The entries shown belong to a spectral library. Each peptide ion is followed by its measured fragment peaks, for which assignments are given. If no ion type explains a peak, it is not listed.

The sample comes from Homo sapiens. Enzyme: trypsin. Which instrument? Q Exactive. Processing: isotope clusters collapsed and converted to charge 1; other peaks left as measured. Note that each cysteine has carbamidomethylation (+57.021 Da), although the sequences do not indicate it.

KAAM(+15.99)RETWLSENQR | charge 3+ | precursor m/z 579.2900
101.07 22 imm. Q
102.05 16 imm. E
159.09 17 imm. W
175.12 38 y1
183.11 15 b2-NH3
200.14 10 b2
417.22 18 y3
495.74 10 b8++
546.27 21 y4
633.29 97 y5
746.37 12 y6
1318.65 17 y10
1472.71 34 y12-CH4SO
1536.71 34 y12
1543.75 100 y13-CH4SO
1607.75 88 y13
Confidence: 0.99